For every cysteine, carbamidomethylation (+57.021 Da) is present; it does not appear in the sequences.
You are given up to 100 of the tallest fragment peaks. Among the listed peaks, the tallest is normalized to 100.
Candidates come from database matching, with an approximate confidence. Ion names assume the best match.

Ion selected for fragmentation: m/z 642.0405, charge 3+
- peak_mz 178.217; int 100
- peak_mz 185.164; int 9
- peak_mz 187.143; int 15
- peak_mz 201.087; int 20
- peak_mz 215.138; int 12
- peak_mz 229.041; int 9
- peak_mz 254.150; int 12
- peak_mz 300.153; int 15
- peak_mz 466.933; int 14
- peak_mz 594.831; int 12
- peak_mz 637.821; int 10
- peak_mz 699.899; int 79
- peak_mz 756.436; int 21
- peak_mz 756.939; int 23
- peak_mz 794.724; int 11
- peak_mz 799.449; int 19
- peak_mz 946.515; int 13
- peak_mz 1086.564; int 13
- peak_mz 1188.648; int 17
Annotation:
799.449  y7+
946.515  y8+
1188.648  y9+
594.831  y9++
699.899  y11++
756.436  y12++
201.087  b2+
300.153  b3+
756.939  y12++ isotope
Peptide: EAVILPIK[GG]FPHLFTGK (90%)
PTMs: a diglycine remnant of ubiquitin on K8 | Molecular formula: C93H146N22O22 | Calculated mass: 1923.0982 Da | Matched intensity: 52% | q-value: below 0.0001 | Measured neutral mass: 1923.100 Da

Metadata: Sample from Homo sapiens. Recorded for this sample: strain: HEK293T; material: cells; genotype: mysterin ATPase mutant (K2426A/K2775A) overexpression; extract: K-ε-GG ubiquitin remnant peptide enrichment. Digestion: trypsin. For these measurements the instrument was Orbitrap Fusion Lumos and fragmentation was done by HCD.